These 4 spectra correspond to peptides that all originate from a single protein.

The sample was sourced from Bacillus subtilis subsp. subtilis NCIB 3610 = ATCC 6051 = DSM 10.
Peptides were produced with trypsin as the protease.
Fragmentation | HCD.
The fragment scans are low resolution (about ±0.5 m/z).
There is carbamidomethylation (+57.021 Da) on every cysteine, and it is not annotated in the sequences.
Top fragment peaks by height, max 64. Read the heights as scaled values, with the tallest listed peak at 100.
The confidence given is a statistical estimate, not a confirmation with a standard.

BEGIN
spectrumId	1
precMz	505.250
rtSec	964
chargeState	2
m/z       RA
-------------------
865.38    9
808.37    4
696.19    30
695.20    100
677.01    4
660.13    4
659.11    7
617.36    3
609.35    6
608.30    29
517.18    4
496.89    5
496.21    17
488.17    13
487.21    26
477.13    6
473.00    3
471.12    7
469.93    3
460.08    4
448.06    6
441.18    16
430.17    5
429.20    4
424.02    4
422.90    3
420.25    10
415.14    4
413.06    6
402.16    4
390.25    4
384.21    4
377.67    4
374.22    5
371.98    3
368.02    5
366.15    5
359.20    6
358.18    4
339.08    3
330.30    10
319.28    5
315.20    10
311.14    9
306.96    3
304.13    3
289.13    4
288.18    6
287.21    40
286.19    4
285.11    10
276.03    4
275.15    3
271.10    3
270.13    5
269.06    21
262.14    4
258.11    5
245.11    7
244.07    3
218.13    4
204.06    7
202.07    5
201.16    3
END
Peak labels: 695.20 = y7, 287.21 = a4, 696.19 = y7+i, 608.30 = y6, 496.21 = prec-H2O²⁺, 315.20 = b4, 420.25 = y4, 865.38 = y9, 609.35 = y6+i, 374.22 = a5, 202.07 = b3, 262.14 = y2, 384.21 = b5-H2O, 402.16 = b5, 808.37 = y8
Peptide: GSGISTSGTSR (confidence 0.99)

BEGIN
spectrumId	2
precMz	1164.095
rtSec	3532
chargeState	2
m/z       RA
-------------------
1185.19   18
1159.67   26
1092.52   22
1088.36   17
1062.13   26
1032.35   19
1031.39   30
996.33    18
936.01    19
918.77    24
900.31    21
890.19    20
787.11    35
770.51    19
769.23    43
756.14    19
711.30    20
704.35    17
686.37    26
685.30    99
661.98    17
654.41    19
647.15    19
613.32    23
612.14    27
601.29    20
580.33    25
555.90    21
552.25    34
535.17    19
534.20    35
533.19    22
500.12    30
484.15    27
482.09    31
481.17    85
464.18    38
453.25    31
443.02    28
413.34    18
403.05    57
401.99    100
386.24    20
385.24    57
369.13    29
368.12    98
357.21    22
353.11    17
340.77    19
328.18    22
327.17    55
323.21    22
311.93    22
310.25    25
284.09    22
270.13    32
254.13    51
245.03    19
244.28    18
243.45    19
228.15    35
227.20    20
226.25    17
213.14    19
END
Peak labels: 685.30 = y7, 385.24 = b4, 254.13 = b3, 769.23 = b7-H2O, 500.12 = b5, 1031.39 = b9, 686.37 = y7+i, 1062.13 = b20²⁺, 357.21 = a4, 900.31 = b8-H2O, 601.29 = b6, 386.24 = b4+i, 1032.35 = b9+i
Peptide: GPVMDTWMIKPDISAPGVNIVS (confidence 0.99)

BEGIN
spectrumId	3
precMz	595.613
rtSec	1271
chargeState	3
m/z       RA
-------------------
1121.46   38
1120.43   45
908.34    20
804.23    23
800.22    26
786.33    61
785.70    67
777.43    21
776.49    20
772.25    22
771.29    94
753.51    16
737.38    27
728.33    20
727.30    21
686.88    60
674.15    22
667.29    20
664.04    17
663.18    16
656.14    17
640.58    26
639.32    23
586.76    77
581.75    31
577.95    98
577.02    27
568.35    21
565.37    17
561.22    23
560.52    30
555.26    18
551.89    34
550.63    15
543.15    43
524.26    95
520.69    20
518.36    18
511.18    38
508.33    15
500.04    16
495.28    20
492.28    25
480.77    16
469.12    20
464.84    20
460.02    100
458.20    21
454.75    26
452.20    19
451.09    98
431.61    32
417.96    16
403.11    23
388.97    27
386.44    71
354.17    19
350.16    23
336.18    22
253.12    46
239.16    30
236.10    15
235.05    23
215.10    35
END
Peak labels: 524.26 = y14³⁺, 771.29 = y7, 785.70 = y14²⁺, 686.88 = y12²⁺, 1120.43 = y10, 1121.46 = y10+i, 511.18 = y5, 215.10 = b2, 737.38 = y13²⁺, 454.75 = y8²⁺, 561.22 = y10²⁺, 674.15 = y6, 772.25 = y7+i, 776.49 = b14²⁺, 908.34 = y8
Peptide: TIPTHDPDHPYGYGSK (confidence 0.99)

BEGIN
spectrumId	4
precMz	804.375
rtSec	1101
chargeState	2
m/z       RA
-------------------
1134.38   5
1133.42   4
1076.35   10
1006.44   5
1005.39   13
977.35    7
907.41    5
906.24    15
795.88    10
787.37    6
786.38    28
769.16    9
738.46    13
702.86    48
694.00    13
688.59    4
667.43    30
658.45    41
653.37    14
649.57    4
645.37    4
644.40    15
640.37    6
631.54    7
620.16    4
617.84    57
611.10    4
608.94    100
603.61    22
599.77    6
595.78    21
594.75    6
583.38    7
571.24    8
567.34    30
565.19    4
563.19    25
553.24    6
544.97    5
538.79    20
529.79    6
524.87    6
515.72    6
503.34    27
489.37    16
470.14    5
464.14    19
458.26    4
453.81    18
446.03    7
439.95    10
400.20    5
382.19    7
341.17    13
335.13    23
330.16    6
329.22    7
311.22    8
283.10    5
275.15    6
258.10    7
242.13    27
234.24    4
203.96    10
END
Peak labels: 608.94 = b13-H2O²⁺, 617.84 = b13²⁺, 702.86 = b15²⁺, 658.45 = b14-H2O²⁺, 567.34 = b12²⁺, 503.34 = b10²⁺, 538.79 = b11²⁺, 453.81 = b9²⁺, 906.24 = b9, 341.17 = b4-H2O, 738.46 = b16²⁺, 1005.39 = b10, 1076.35 = b11, 203.96 = y2, 769.16 = b8, 446.03 = a5, 640.37 = a7, 275.15 = y3, 907.41 = b9+i, 1006.44 = b10+i, 1134.38 = y12, 1133.42 = b12, 458.26 = y5-NH3, 611.10 = b6
Peptide: GEATDHGTHVAGTVAAN (confidence 0.99)

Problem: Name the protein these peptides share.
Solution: Minor extracellular protease Vpr (vpr, P29141).

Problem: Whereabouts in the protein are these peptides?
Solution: GEATDHGTHVAGTVAAN (228-244), GPVMDTWMIKPDISAPGVNIVS (493-514), TIPTHDPDHPYGYGSK (515-530), GSGISTSGTSR (643-653).

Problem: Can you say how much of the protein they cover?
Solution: They account for 66 of the protein's 806 residues (8%).